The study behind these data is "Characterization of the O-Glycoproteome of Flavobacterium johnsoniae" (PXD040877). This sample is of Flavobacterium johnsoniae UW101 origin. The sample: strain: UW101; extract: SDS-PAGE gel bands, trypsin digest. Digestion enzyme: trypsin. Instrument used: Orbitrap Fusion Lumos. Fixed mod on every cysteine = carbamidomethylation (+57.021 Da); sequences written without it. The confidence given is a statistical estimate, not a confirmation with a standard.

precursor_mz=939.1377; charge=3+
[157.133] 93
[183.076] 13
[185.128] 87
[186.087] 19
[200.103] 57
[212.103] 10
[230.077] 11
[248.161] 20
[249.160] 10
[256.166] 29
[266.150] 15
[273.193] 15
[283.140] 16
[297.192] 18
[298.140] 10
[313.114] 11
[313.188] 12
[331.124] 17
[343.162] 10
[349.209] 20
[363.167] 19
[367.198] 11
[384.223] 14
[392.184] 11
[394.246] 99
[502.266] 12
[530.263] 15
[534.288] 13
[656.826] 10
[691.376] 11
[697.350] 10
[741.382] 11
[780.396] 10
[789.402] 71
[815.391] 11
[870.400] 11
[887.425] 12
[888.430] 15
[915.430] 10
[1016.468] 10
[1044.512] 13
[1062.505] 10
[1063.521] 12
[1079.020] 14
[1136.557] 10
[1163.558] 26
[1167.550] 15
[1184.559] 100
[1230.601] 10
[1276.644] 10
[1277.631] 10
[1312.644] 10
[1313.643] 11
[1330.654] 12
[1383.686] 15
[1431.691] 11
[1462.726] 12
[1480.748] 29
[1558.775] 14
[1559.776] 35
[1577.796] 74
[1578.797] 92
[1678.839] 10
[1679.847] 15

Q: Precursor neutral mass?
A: Result 2814.391 Da; calc: (m/z − 1.00728) × 3.

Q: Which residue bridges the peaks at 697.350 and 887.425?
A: Gap 190.075: tryptophan (W) with oxidation to kynurenine, residue mass 190.074.

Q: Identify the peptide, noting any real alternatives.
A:
1. ALAQYLDNTFTPPAKPAEW[Trp->Kynurenin]YNATTK - 0.90

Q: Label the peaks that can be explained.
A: 157.133 a2, 185.128 b2, 186.087 internal-NA, 200.103 internal-AQ, 230.077 internal-DN, 248.161 y2, 256.166 b3, 266.150 internal-PPA, 297.192 internal-PAK, 298.140 internal-PAE, 313.114 internal-DNT-18, 313.188 internal-LAQ, 331.124 internal-DNT, 343.162 internal-LDN, 349.209 y3, 363.167 internal-AQY, 367.198 b4-17, 384.223 b4, 392.184 internal-YLD, 394.246 internal-PPAK, 530.263 b5-17, 534.288 y5, 656.826 y11^2+, 697.350 y6, 780.396 y14-18^2+, 789.402 y14^2+, 870.400 y7-17, 887.425 y7, 1016.468 y8, 1184.559 y10, 1312.644 y11, 1313.643 y11 iso1, 1383.686 y12, 1462.726 y13-18, 1480.748 y13, 1559.776 y14-18, 1577.796 y14, 1578.797 y14 iso1, 1678.839 y15, 1679.847 y15 iso1

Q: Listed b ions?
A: b2, b3 and b4.

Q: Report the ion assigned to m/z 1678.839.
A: m/z 1678.839 is labelled y15, which refers to the last 15 residues (TPPAKPAEWYNATTK), charge 1+.